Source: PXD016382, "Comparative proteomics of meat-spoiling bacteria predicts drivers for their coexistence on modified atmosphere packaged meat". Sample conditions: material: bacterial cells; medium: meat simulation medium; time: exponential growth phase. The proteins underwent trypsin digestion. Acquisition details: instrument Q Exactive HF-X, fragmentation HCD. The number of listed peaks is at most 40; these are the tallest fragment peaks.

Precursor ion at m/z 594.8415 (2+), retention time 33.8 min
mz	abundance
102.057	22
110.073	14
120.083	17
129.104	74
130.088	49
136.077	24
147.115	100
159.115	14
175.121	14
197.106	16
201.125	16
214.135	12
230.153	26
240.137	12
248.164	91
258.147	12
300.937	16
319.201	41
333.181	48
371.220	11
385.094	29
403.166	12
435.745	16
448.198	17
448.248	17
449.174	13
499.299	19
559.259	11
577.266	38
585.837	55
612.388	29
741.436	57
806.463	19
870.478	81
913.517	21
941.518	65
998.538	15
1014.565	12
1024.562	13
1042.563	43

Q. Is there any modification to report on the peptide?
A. None to report.

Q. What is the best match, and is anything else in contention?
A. GRVSVLEEATK
ID confidence: 99%

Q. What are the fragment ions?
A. 102.057 [imm. E] | 129.104 [y1-18] | 130.088 [y1-17] | 147.115 [y1] | 197.106 [b2-17] | 214.135 [b2] | 230.153 [y2-18] | 248.164 [y2] | 319.201 [y3] | 371.220 [b7^2] | 435.745 [b8^2] | 448.248 [y4] | 499.299 [b5] | 585.837 [parent-18^2] | 612.388 [b6] | 741.436 [b7] | 870.478 [b8] | 913.517 [a9] | 941.518 [b9] | 1014.565 [a10] | 1024.562 [b10-18] | 1042.563 [b10]

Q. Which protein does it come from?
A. Glutamine--fructose-6-phosphate aminotransferase [isomerizing] (C122C_1809, A0ABM9UYD8, Leuconostoc gasicomitatum), residues 50 to 60 (shared; other genes: 1).

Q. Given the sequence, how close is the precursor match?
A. Calculated m/z: 594.8328; error: +14.7 ppm.